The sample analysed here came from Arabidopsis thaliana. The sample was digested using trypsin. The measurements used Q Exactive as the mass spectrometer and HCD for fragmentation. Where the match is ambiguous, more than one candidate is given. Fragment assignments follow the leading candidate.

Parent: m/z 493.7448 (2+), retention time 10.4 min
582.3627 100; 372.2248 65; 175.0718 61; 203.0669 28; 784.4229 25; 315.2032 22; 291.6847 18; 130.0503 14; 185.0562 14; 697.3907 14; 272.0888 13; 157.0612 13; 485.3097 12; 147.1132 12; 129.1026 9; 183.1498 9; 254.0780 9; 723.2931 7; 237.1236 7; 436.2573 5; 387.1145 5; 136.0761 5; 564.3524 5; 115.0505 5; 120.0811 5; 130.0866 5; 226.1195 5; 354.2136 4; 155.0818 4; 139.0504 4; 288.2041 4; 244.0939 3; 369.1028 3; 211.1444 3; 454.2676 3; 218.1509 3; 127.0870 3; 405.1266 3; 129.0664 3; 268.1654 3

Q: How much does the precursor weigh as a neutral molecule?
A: 985.475 Da, which is the difference m/z − 1.00728 multiplied by 2.

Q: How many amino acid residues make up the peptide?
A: 10 residues.

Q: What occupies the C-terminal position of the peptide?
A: Lysine (K)

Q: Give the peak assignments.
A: int(GP-28) (127.0870); y1-18 (129.1026); y1-17 (130.0866); y1 (147.1132); int(GP) (155.0818); a2 (175.0718); int(PI-28) (183.1498); b2-18 (185.0562); b2 (203.0669); int(PI) (211.1444); y2 (218.1509); int(GPA) (226.1195); int(PIG) (268.1654); b3-18 (272.0888); y6^2 (291.6847); y3 (315.2032); y4-18 (354.2136); y4 (372.2248); b4-18 (387.1145); b4 (405.1266); int(PIGPA) (436.2573); y5 (485.3097); y6 (582.3627); y7 (697.3907); y8 (784.4229)

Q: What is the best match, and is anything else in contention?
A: DSSDPIGPAK
Confidence: 99%

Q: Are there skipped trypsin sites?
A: No missed sites.

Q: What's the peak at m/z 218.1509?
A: m/z 218.1509 is labelled y2, which refers to the last 2 residues (AK), charge 1+.

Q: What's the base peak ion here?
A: m/z 582.3627 is due to y6, that is, the last 6 residues (PIGPAK), charge 1+.